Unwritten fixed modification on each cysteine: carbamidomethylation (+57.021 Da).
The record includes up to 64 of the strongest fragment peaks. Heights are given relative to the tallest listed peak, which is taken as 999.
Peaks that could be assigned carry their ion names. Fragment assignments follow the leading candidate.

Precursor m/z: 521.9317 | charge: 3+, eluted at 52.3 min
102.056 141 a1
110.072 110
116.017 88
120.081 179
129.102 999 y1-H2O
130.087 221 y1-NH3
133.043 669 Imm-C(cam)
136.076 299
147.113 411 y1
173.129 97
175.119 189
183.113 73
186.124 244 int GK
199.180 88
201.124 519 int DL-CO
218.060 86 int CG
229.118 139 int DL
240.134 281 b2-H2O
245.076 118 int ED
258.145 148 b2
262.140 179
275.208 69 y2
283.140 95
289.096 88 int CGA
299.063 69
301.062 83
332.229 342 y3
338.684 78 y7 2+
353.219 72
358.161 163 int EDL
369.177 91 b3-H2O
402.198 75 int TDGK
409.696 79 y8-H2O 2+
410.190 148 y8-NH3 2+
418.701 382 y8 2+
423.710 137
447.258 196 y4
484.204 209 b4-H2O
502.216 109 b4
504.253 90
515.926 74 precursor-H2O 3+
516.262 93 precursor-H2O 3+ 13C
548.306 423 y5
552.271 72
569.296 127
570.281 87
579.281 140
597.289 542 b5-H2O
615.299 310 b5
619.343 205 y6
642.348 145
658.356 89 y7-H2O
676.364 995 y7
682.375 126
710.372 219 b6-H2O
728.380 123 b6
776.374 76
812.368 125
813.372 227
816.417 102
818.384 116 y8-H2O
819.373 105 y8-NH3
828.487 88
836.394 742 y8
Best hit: EKEDLLCGATDGKK (high)
Monoisotopic mass: 1562.7610 Da; Explained intensity: 76%; Protein: Cation-independent mannose-6-phosphate receptor (IGF2R, P11717); Order not shown by the fragments: E1-K2, E3-D4

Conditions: The sample analysed here came from Homo sapiens. Experimental condition: material: cell line; strain: OVISE. Digestion protease: trypsin. MS2 fragmentation method: HCD.